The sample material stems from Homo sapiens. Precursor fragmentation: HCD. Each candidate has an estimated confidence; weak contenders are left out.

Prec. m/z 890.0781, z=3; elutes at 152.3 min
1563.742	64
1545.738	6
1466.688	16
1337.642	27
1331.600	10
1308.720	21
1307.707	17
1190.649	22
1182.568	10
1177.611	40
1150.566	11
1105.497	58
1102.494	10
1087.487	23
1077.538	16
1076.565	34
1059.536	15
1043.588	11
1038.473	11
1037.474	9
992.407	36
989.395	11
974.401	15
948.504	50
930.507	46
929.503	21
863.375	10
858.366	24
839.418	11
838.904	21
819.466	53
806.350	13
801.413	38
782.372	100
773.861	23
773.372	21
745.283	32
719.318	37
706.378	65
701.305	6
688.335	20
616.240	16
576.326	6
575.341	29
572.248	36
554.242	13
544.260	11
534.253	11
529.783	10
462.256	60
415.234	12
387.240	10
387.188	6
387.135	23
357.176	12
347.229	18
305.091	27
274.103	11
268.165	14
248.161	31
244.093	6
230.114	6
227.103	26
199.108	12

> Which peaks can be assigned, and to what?
248.161 is y2, 347.229 is y3, 462.256 is y4, 575.341 is y5, 706.378 is y6, 819.466 is y7, 948.504 is y8, 1076.565 is y9, 1177.611 is y10, 1337.642 is y11, 1466.688 is y12, 1563.742 is y13, 782.372 is y13++, 838.904 is y14++, 1182.568 is y21++, 305.091 is b3, 572.248 is b6, 719.318 is b7, 806.350 is b8, 863.375 is b9, 992.407 is b10, 1105.497 is b11, 1331.600 is b13, 930.507 is y8-H2O, 1059.536 is y9-NH3, 529.783 is y9-H2O++, 1545.738 is y13-H2O, 773.372 is y13-H2O++, 773.861 is y13-NH3++, 554.242 is b6-H2O, 701.305 is b7-H2O, 974.401 is b10-H2O, 1087.487 is b11-H2O, 199.108 is int PE-CO, 227.103 is int PE, 230.114 is int TQ, 268.165 is int PGL, 274.103 is int SGE, 387.135 is int PEC[+57.0215], 387.188 is int SGEL, 415.234 is int PGLF, 616.240 is int PEC[+57.0215]TQ, 745.283 is int PEC[+57.0215]TQE

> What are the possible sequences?
SGC[+57.0215]PGLFSGELPEC[+57.0215]TQELMIDVTK (99%)

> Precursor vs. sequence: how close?
The calculated m/z comes out at 890.0816, for an error of -4.0 ppm.

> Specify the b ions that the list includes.
b3, b6, b7, b8, b9, b10, b11 and b13.

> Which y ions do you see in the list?
y2, y3, y4, y5, y6, y7, y8, y9, y10, y11, y12, y13, y14 and y21.

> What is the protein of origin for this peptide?
Dynactin subunit 5 (DCTN5, Q9BTE1), residues 147 to 170.